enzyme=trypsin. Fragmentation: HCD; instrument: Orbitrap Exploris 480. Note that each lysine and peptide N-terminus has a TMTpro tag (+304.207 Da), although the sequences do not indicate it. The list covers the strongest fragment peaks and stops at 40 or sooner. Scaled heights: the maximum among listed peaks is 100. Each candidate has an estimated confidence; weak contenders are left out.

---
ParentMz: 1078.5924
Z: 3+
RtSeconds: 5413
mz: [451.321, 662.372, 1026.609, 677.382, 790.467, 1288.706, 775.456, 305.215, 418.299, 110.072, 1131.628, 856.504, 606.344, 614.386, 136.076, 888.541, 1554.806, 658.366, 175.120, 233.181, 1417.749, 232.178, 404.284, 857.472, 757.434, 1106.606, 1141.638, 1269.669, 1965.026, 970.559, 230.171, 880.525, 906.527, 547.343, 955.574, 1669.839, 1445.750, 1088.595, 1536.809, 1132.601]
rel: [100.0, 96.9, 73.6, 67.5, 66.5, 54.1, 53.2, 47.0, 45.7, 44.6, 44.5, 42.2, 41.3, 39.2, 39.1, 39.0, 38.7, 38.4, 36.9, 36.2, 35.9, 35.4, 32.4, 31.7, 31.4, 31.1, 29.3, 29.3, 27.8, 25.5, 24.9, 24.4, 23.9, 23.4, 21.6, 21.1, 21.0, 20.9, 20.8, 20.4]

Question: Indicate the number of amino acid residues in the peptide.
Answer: A total of 19 residues.

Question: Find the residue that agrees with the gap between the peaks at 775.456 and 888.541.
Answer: The distance between the peaks is 113.085, which fits the residue mass of leucine or isoleucine (L/I), 113.084.

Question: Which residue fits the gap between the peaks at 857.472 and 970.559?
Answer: Delta = 113.087; match: leucine or isoleucine (L/I) (residue mass 113.084).

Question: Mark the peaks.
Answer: 451.32 y1 | 662.37 b3 | 775.46 b4 | 305.22 cleaved tag | 418.30 b1 | 1131.63 b7 | 614.39 y2 | 136.08 imm Y | 888.54 b5 | 857.47 y4 | 970.56 y5 | 547.34 b2 | 1445.75 b10 | 1132.60 b14^2

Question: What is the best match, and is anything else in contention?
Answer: LEDLLQDAQDEKEQLNEYK 0.99
Probably mixed in: VSDAISTQYPVVDHEFDAVVVGAGGAGLR, charge 3, m/z 1078.58; its peaks: 175.12 y1 | 606.34 b3 | 658.37 y8 | 677.38 b4 | 757.43 y9 | 790.47 b5 | 856.50 y10 | 955.57 y11 | 1026.61 y12 | 1106.61 b8 | 1141.64 y13 | 1269.67 b9 | 1288.71 y14 | 1417.75 y15 | 1554.81 y16 | 1669.84 y17 | 1965.03 y20